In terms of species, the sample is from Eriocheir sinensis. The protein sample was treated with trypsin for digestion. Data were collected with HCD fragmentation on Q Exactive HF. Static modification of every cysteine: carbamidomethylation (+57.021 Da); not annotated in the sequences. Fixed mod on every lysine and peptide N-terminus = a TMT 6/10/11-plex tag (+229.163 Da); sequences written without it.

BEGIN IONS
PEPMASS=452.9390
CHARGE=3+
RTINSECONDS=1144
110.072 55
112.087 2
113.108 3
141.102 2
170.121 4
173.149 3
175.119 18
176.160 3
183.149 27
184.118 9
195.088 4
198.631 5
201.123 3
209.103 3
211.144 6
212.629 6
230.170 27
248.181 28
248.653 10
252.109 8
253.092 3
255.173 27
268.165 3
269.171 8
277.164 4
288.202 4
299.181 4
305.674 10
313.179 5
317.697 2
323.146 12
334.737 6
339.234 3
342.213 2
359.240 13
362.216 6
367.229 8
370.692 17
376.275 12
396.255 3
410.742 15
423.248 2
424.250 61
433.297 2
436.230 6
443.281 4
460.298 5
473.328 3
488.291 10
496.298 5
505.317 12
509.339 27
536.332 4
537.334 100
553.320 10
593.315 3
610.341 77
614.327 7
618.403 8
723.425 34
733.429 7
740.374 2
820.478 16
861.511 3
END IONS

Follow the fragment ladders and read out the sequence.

The precursor m/z of 452.9390 at charge 3+ translates to a neutral mass of 1355.795 Da.

y series, read from the C-terminus, beginning at water plus a proton (19.018):
y1 175.119: +156.101 = R
y2 288.202: +113.083 = L/I
y3 359.240: +71.038 = A
y4 496.298: +137.058 = H
y5 553.320: +57.022 = G
y6 610.341: +57.021 = G
y7 723.425: +113.084 = L/I
y8 820.478: +97.053 = P
Step from the final y ion to the whole peptide (MH+): 536.32 = unidentified residues

The b series is read from the N-terminus and starts from a proton (1.007):
b1 367.229: +366.222 = H with the terminal +229.16
b2 424.250: +57.021 = G
b3 537.334: +113.084 = L/I
b? 861.511: +324.177 = unidentified residues

The matched sequence, HGLPLGGHAIR, has a theoretical mass of 1355.799 Da. The ladders do not distinguish L from I.

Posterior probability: 0.99
Ion assignments:
y1 +R	175.12
y2 +I	288.20
y3 +A	359.24
y4 +H	496.30
y4²⁺	248.65
y5 +G	553.32
y5²⁺	277.16
y6 +G	610.34
y6²⁺	305.67
y7 +L	723.43
y7²⁺	362.22
y8 +P	820.48
y8²⁺	410.74
b1 +H	367.23
b1²⁺	184.12
b2 +G	424.25
b2²⁺	212.63
b3 +L	537.33
b3²⁺	269.17
b4²⁺ +P	317.70
b7 +LGG	861.51
y3-NH3	342.21
y6-NH3	593.32
a1	339.23
a2	396.26
a3	509.34
LP-CO internal	183.15
GH internal	195.09
HA internal	209.10
LP internal	211.14
GGH internal	252.11
GLP internal	268.17
GGHA internal	323.15
imm(H)	110.07
imm(R-NH3)	112.09
intact tag	230.17